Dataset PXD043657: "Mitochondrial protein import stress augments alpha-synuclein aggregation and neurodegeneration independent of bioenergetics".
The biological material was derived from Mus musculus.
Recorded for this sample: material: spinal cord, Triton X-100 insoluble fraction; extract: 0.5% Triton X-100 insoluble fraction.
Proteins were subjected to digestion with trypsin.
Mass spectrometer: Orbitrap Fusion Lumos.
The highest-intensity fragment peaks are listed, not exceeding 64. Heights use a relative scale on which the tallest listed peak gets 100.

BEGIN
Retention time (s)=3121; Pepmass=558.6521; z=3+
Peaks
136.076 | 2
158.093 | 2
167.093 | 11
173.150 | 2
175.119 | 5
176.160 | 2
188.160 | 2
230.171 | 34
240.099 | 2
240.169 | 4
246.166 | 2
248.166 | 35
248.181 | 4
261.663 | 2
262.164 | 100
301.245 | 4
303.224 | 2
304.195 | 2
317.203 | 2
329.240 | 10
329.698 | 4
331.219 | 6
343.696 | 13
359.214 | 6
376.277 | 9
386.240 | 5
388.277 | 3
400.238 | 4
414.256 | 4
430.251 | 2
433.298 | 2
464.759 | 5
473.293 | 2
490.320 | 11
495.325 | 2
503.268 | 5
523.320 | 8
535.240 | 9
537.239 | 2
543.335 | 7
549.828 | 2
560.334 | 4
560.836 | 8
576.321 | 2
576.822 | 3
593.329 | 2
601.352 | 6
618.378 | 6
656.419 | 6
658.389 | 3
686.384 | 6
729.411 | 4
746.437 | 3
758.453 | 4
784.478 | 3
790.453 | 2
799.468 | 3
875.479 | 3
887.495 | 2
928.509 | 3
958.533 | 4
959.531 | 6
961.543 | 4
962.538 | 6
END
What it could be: {"[+229.1629]-VH[+57.0215]YLEQQNK[+229.1629]": "90%"}
Formula: C69[13C]8H122N18[15N]2O21 | Calculated monoisotopic mass: 1672.9302 Da | Share of listed intensity explained: 56% | Cleavages seen: 8 of 8 | Protein match: Neurofilament medium polypeptide (Nefm, P08553) | Location: 117-125
Fragment matches: 136.076 = Imm-Y | 230.171 = whole tag | 262.164 = b2++ | 301.245 = a1 | 329.240 = b1 | 343.696 = b3++ | 376.277 = y1 | 400.238 = b4++ | 464.759 = b5++ | 473.293 = y2-NH3 | 490.320 = y2 | 495.325 = a2 | 523.320 = b2 | 576.321 = y7++ | 601.352 = y3-NH3 | 618.378 = y3 | 658.389 = a3 | 686.384 = b3 | 729.411 = y4-NH3 | 746.437 = y4 | 799.468 = b4 | 875.479 = y5 | 928.509 = b5